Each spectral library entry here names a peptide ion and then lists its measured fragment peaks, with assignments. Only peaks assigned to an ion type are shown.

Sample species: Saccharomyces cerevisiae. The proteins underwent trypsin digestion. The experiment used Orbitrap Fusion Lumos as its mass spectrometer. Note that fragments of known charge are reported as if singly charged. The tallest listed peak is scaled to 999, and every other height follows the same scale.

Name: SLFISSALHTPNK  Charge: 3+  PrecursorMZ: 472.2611
185.129	11	AL internal
201.124	247	b2
212.103	21	PN internal
228.098	39	SSA-H2O internal
239.114	29	HT internal
244.130	10	y2-NH3
246.109	28	SSA internal
261.160	131	y2
270.145	42	ISS-H2O internal
288.156	15	ISS internal
340.198	11	y3-H2O
341.182	29	y3-NH3
348.193	68	b3
352.199	18	LHT internal
358.210	163	y3
359.193	16	ISSA internal
423.236	16	ALHT internal
441.246	16	y4-H2O
459.257	142	y4
548.313	17	b5
578.306	65	y5-H2O
579.291	58	y5-NH3
596.316	124	y5
691.389	23	y6-H2O
692.377	17	y6-NH3
709.397	120	y6
762.427	16	y7-H2O
780.437	110	y7
849.459	69	y8-H2O
867.469	211	y8
936.490	268	y9-H2O
954.501	999	y9
1049.573	36	y10-H2O
1067.585	141	y10
1196.644	32	y11-H2O
1214.655	98	y11
Estimated probability: 99%

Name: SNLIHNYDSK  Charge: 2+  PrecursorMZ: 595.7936
185.056	114	b2-NH3
202.082	999	b2
234.145	731	y2
251.150	109	IH internal
252.108	145	HN internal
315.167	681	b3
530.201	339	HNYD internal
626.279	401	y5
745.324	123	y6-H2O
763.339	890	y6
876.423	493	y7
957.444	296	b8
Estimated probability: 99%

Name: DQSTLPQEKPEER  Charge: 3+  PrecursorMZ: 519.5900
187.144	14	TL-CO internal
189.087	33	ST internal
215.139	18	TL internal
216.099	15	a2
226.082	23	b2-H2O
226.119	46	PQ internal
227.066	54	b2-NH3
244.093	110	b2
304.162	46	y2
331.125	11	b3
355.162	35	PQE internal
449.722	19	y7-NH3 2+
458.231	13	y7 2+
483.257	25	PQEK internal
530.258	107	y4
657.343	202	y11 2+
709.351	29	PQEKPE internal
787.397	81	y6
915.459	29	y7
1012.508	999	y8
1125.593	103	y9
1226.641	50	y10
1423.724	17	y12-H2O
1424.703	32	y12-NH3
Estimated probability: 99%

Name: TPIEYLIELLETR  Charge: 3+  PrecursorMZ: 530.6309
243.135	184	IE internal
276.166	450	y2
405.211	616	y3
518.294	607	y4
576.303	170	a5
604.298	333	b5
631.377	592	y5
699.370	225	b6-H2O
717.382	926	b6
760.421	999	y6
Estimated probability: 99%

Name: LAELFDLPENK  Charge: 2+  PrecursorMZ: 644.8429
185.129	503	b2
199.108	18	PE-CO internal
201.087	95	AE internal
201.123	20	DL-CO internal
209.092	10	PE-H2O internal
215.139	108	EL-CO internal
225.124	18	EL-H2O internal
227.103	55	PE internal
229.118	13	DL internal
235.108	13	FD-CO internal
243.134	71	EL internal
243.146	19	y2-H2O
244.129	40	y2-NH3
261.156	217	y2
263.103	43	FD internal
286.176	59	a3
296.161	10	b3-H2O
314.172	522	b3
341.146	81	PEN internal
372.190	54	y3-H2O
376.188	81	LFD internal
390.200	43	y3
399.261	43	a4
427.256	69	b4
461.240	26	AELF internal
469.242	65	y4-H2O
470.226	136	y4-NH3
487.252	999	y4
489.271	14	LFDL internal
505.230	35	ELFD internal
582.325	33	y5-H2O
583.311	25	y5-NH3
600.336	358	y5
661.358	12	a6
689.351	39	b6
698.335	15	y6-NH3
715.363	341	y6
802.434	10	b7
844.420	17	y7-H2O
845.407	18	y7-NH3
862.432	689	y7
958.482	15	y8-NH3
975.515	338	y8
1086.546	76	y9-H2O
1104.558	307	y9
1175.595	176	y10
Estimated probability: 99%